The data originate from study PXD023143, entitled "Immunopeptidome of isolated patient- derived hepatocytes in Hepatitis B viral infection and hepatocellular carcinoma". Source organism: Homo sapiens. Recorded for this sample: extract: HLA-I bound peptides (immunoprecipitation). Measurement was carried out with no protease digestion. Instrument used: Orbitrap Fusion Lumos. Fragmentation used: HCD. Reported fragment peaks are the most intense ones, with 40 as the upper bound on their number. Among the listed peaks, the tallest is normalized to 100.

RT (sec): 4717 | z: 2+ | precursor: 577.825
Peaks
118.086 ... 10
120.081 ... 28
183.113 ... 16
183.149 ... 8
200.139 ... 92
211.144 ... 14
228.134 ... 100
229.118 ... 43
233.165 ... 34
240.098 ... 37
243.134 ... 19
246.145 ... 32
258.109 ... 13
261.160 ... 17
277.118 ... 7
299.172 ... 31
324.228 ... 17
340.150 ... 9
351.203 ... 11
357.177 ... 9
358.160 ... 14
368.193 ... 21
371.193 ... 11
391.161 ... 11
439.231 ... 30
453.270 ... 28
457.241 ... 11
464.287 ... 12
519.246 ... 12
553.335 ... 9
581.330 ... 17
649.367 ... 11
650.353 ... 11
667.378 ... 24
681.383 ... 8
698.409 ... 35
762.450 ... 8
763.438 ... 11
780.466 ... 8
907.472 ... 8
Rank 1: NLASAPLLEQV (99%)
PTMs: none; Elemental formula: C51H87N13O17; Explained intensity: 79%; Bonds covered: 7 of 10; Species: Homo sapiens; Residues the ladder does not order: N1-L2, S4-A5, P6-L7
Annotated peaks: 118.09 is y1 | 183.15 is int(PL-CO) | 200.14 is a2 | 211.14 is int(PL) | 228.13 is b2 | 229.12 is y2-NH3 | 240.10 is int(EQ-H2O) | 243.13 is int(LE) | 246.15 is y2 | 258.11 is int(EQ) | 299.17 is b3 | 324.23 is int(PLL) | 357.18 is y3-H2O | 358.16 is y3-NH3 | 368.19 is b4-H2O | 371.19 is int(LEQ) | 439.23 is b5-H2O | 453.27 is int(PLLE) | 457.24 is b5 | 581.33 is int(PLLEQ) | 649.37 is b7-H2O | 650.35 is b7-NH3 | 667.38 is b7 | 681.38 is y6-NH3 | 698.41 is y6 | 762.45 is b8-H2O | 763.44 is b8-NH3 | 780.47 is b8